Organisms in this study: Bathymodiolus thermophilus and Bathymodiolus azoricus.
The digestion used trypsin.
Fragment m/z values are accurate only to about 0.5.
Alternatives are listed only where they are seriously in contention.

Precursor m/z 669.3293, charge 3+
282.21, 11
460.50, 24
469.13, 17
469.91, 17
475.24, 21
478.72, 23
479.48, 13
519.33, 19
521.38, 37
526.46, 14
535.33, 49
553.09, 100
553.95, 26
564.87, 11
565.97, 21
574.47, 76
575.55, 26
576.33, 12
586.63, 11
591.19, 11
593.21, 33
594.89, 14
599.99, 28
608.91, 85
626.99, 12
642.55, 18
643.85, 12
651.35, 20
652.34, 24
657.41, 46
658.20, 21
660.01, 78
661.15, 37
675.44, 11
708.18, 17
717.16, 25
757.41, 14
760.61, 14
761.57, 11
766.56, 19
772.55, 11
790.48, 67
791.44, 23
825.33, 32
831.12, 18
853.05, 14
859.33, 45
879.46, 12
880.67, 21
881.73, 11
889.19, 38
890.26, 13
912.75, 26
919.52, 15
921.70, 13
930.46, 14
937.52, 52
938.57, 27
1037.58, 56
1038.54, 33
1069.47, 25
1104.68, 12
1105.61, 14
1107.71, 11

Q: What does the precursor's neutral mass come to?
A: Mass (neutral) 2004.966 Da, computed as (m/z − 1.00728) × 3.

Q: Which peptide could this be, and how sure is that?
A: DNQEDKEPLFDTVNTLK 99%

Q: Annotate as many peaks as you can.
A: y4 475.24 | b8^2 478.72 | b9^2 535.33 | y5 or y10^2 574.47 | y15^3 593.21 | b10-18^2 599.99 | b10^2 608.91 | b11-18^2 or y6-18 657.41 | y6 675.44 | b12^2 717.16 | b13-18^2 757.41 | y13^2 760.61 | b13^2 766.56 | y7 790.48 | y7+i 791.44 | y14^2 825.33 | b7 859.33 | y15^2 889.19 | b16^2 930.46 | y8 937.52 | y8+i 938.57 | b9 1069.47

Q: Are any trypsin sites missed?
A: After K6; 1 in total.

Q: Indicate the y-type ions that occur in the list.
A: y4, y6, y7, y8, y13, y14 and y15.

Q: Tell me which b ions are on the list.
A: b7, b8, b9, b10, b12, b13 and b16.